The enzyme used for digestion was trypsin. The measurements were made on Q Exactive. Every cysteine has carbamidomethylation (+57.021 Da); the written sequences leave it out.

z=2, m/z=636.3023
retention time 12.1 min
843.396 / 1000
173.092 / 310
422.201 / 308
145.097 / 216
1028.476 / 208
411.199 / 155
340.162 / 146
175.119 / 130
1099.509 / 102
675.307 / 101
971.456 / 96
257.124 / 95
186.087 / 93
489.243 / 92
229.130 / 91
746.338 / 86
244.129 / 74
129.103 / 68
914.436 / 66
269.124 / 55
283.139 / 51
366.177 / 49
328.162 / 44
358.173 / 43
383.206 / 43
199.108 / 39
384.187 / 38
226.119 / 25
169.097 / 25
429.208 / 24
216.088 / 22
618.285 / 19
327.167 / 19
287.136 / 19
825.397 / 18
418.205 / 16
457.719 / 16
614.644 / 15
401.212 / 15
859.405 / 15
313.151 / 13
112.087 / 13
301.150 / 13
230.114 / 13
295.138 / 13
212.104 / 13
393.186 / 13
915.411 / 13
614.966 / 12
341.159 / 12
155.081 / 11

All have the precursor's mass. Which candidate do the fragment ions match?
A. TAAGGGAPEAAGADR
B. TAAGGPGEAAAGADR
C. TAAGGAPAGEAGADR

C, peptide TAAGGAPAGEAGADR.

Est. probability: 0.99
Explained peaks:
112.09	immonium R-17
145.10	a2
155.08	b2-18
169.10	int AP
173.09	b2
175.12	y1
186.09	int AGG
226.12	b3-18
244.13	b3
257.12	int AAGG
283.14	b4-18
301.15	b4
340.16	b5-18
358.17	b5
401.21	a6
411.20	b6-18
418.21	y4
422.20	y9^2+
429.21	b6
457.72	y10^2+
489.24	y5
618.29	y6
675.31	y7
746.34	y8
843.40	y9
914.44	y10
971.46	y11
1028.48	y12
1099.51	y13